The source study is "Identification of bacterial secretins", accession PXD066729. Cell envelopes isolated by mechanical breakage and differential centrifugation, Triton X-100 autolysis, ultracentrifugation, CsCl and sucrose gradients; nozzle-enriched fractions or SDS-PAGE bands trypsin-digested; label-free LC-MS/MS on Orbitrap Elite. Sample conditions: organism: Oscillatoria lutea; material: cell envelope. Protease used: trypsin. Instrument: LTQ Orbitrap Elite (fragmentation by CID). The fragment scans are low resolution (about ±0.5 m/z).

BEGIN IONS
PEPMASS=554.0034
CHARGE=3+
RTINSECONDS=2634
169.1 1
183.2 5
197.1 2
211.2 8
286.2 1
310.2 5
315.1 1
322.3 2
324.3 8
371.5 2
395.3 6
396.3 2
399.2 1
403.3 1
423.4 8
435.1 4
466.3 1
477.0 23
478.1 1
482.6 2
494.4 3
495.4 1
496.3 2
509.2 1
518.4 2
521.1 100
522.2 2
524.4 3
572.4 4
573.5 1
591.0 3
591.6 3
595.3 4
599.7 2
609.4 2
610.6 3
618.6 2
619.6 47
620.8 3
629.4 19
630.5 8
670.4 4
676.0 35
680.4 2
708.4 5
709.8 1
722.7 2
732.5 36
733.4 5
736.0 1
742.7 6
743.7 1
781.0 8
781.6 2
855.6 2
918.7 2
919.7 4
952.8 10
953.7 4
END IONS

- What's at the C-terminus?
  R (arginine).

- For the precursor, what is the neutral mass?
  1658.988 Da, from (m/z − 1.00728) × 3.

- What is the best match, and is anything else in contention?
  VPLLGDIPLLGHLFR (prob. 0.99)

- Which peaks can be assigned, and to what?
  521.1 -> y14+++, 619.6 -> y11++, 732.5 -> y13++, 676.0 -> y12++, 477.0 -> y8++, 629.4 -> y5, 952.8 -> y8, 781.0 -> y14++, 630.5 -> y5 M+1, 423.4 -> b4, 742.7 -> y6, 708.4 -> b7, 310.2 -> b3, 595.3 -> b6, 572.4 -> y4, 953.7 -> y8 M+1, 591.0 -> y10++, 855.6 -> y7, 197.1 -> b2, 573.5 -> y4 M+1, 743.7 -> y6 M+1

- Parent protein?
  General secretion pathway protein D (gspD, Q1D9E0, Myxococcus xanthus), residues 674 to 688.

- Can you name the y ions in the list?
  y4, y5, y6, y7, y8, y10, y11, y12, y13 and y14.

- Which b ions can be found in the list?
  b2, b3, b4, b6 and b7.

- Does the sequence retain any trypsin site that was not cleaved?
  Count: 0.